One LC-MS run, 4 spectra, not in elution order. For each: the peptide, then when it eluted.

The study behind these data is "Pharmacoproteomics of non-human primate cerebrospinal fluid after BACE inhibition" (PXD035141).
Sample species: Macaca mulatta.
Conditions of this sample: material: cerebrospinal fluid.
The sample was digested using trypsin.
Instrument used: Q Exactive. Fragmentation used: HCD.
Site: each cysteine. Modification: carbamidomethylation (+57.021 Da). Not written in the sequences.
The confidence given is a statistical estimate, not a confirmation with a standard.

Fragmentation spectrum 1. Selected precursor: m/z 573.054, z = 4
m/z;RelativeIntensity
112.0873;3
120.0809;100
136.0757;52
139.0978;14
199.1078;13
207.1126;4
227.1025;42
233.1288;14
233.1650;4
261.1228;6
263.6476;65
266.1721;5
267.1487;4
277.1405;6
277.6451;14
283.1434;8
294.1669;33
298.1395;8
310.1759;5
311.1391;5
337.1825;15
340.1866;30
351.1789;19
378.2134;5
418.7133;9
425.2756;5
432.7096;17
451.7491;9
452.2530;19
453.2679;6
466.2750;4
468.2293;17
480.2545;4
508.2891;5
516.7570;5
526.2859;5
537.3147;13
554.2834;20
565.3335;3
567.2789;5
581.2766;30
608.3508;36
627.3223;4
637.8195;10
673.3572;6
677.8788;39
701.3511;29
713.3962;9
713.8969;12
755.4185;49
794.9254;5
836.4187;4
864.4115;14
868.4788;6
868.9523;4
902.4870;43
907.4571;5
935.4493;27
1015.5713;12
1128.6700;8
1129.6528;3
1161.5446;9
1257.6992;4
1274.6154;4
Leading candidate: RHPYFYAPELLFFAARYK, probability 99%
Ions assigned: 120.0809 = imm F; 136.0757 = imm Y; 755.4185 = y(6); 902.4870 = y(7); 227.1025 = int PE; 677.8788 = y(11)^2+; 608.3508 = y(5); 294.1669 = b(2); 340.1866 = int PEL; 581.2766 = b(9)^2+; 701.3511 = b(5); 935.4493 = b(7); 554.2834 = b(4); 452.2530 = y(11)^3+; 351.1789 = b(5)^2+; 432.7096 = b(6)^2+; 468.2293 = b(7)^2+; 864.4115 = b(6); 233.1288 = int PY-28; 277.6451 = b(4)^2+; 537.3147 = y(4); 199.1078 = int PE-28; 1015.5713 = y(8); 713.8969 = y(12)^2+ 13C; 637.8195 = b(10)^2+; 1161.5446 = b(9); 713.3962 = y(12)^2+; 451.7491 = y(7)^2+; 283.1434 = int YF-28; 298.1395 = int APE; 453.2679 = int PELL; 261.1228 = int PY; 277.1405 = b(2)-17; 673.3572 = a(5); 266.1721 = a(2); 378.2134 = y(6)^2+; 311.1391 = int YF; 310.1759 = y(2); 907.4571 = a(7); 508.2891 = y(8)^2+; 526.2859 = a(4); 794.9254 = y(13)^2+; 516.7570 = b(8)^2+; 466.2750 = y(3); 836.4187 = a(6); 1257.6992 = y(10); 112.0873 = imm R-17
tR = 143.4 min

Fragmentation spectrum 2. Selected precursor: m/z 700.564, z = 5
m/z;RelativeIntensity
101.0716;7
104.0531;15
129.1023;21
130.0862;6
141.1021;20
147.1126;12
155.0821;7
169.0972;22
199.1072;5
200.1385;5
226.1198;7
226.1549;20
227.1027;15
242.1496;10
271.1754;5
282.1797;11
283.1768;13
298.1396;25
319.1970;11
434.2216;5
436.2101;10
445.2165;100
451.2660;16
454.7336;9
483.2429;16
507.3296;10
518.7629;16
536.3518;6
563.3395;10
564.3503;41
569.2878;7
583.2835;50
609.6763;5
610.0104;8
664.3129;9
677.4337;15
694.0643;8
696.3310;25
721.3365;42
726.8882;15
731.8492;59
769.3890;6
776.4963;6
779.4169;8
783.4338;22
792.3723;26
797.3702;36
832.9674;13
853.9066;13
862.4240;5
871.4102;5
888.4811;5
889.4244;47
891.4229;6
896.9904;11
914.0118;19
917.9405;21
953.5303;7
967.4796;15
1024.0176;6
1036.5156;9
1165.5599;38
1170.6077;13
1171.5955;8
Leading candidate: ARVHVSEEGAEPEAMLQVLGPKPALPAGTEDTAK, probability 99%
Ions assigned: 445.2165 = y(9)^2+; 731.8492 = b(14)^2+; 583.2835 = b(11)^2+; 889.4244 = y(9); 721.3365 = y(7); 1165.5599 = b(11); 797.3702 = b(15)^2+; 792.3723 = y(8); 298.1396 = int AEP; 696.3310 = b(13)^2+; 783.4338 = y(16)^2+; 169.0972 = int PA; 129.1023 = y(1)-18; 917.9405 = b(17)^2+; 141.1021 = int PA-28; 226.1549 = int PK; 483.2429 = b(9)^2+; 518.7629 = b(10)^2+; 227.1027 = int EP; 104.0531 = imm M; 726.8882 = y(15)^2+; 967.4796 = b(18)^2+; 832.9674 = y(17)^2+; 283.1768 = int GPK; 853.9066 = b(16)^2+; 1170.6077 = y(12); 147.1126 = y(1); 896.9904 = y(18)^2+; 319.1970 = y(3); 282.1797 = int PAL; 507.3296 = int PKPAL; 563.3395 = b(5); 242.1496 = int LQ; 436.2101 = y(9)-18^2+; 1036.5156 = b(10); 664.3129 = y(6); 454.7336 = b(8)^2+; 779.4169 = b(7); 101.0716 = imm Q; 226.1198 = int PAG; 953.5303 = y(19)^2+; 155.0821 = int GP; 130.0862 = y(1)-17; 891.4229 = b(8)-17; 1024.0176 = b(19)^2+; 199.1072 = int EP-28; 888.4811 = y(18)-17^2+; 434.2216 = y(4); 871.4102 = y(9)-18; 200.1385 = y(2)-18
tR = 119.9 min

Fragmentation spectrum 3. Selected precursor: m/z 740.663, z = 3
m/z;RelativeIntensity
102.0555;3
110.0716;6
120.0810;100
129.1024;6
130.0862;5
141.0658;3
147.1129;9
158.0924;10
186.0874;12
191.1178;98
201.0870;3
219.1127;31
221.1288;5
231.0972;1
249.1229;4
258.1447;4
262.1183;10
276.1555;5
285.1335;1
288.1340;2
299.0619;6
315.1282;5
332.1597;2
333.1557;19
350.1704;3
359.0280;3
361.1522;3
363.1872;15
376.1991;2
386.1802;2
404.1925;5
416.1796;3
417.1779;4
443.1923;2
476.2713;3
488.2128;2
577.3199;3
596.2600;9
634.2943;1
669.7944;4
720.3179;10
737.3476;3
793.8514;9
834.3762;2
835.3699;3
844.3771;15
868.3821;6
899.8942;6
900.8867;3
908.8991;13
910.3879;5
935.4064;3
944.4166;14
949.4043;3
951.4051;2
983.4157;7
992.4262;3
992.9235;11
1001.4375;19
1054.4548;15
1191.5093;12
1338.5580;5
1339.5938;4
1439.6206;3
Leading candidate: AFNAETFTFHADMCTLSEK, probability 99%
Ions assigned: 120.0810 = imm F; 191.1178 = a(2); 219.1127 = b(2); 1001.4375 = y(17)^2+; 333.1557 = b(3); 363.1872 = y(3); 844.3771 = y(14)^2+; 1054.4548 = y(9); 944.4166 = y(16)^2+; 908.8991 = y(15)^2+; 1191.5093 = y(10); 186.0874 = int NA; 992.9235 = y(17)-17^2+; 720.3179 = y(12)^2+; 262.1183 = int FN; 158.0924 = int NA-28; 596.2600 = y(10)^2+; 147.1129 = y(1); 793.8514 = y(13)^2+; 983.4157 = y(8); 110.0716 = imm H; 129.1024 = y(1)-18; 868.3821 = y(7); 899.8942 = y(15)-18^2+; 404.1925 = b(4); 315.1282 = int NAE; 221.1288 = int TF-28; 130.0862 = y(1)-17; 276.1555 = y(2); 249.1229 = int TF; 669.7944 = y(11)^2+; 258.1447 = y(2)-18; 476.2713 = y(4); 1439.6206 = y(12); 577.3199 = y(5); 102.0555 = imm E; 935.4064 = y(16)-18^2+; 201.0870 = int AE; 737.3476 = y(6); 416.1796 = int NAET; 835.3699 = y(14)-18^2+; 992.4262 = y(17)-18^2+; 350.1704 = int TFT; 332.1597 = int TFT-18; 386.1802 = b(4)-18; 376.1991 = a(4); 285.1335 = int FH; 231.0972 = int ET
tR = 164.9 min

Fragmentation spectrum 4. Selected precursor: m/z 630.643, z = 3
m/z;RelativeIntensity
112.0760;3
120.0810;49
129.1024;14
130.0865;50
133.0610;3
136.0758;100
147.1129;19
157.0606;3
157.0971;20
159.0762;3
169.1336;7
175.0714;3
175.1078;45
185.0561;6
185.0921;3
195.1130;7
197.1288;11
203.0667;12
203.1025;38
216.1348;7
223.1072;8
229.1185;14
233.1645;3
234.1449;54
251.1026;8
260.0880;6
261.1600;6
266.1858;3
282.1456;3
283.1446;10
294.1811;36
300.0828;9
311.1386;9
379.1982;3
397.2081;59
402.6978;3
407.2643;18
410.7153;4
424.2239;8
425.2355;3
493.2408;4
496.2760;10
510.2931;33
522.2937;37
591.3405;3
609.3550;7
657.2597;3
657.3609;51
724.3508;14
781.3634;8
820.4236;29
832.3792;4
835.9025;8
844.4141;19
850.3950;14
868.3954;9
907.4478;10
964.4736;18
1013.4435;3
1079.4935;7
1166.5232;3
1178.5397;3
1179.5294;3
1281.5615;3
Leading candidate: TTPPVLDSDGSYFLYSK, probability 99%
Ions assigned: 136.0758 = imm Y; 397.2081 = b(4); 234.1449 = y(2); 657.3609 = y(5); 130.0865 = y(1)-17; 120.0810 = imm F; 175.1078 = a(2); 203.1025 = b(2); 522.2937 = int PPVLD; 294.1811 = int PPV; 510.2931 = y(4); 820.4236 = y(6); 844.4141 = y(15)^2+; 147.1129 = y(1); 964.4736 = y(8); 407.2643 = int PPVL; 129.1024 = y(1)-18; 229.1185 = int LD; 203.0667 = int DS; 197.1288 = int PV; 496.2760 = b(5); 907.4478 = y(7); 283.1446 = int YF-28; 311.1386 = int YF; 223.1072 = int SY-28; 251.1026 = int SY; 835.9025 = y(15)-17^2+; 424.2239 = int YFL; 169.1336 = int PV-28; 609.3550 = b(6); 216.1348 = y(2)-18; 195.1130 = int PP; 260.0880 = int SDG; 185.0561 = int DS-18; 261.1600 = int FL; 410.7153 = y(6)^2+; 379.1982 = b(4)-18; 233.1645 = int FL-28; 185.0921 = b(2)-18; 175.0714 = int DS-28; 1281.5615 = y(11); 282.1456 = b(3)-18
tR = 140.8 min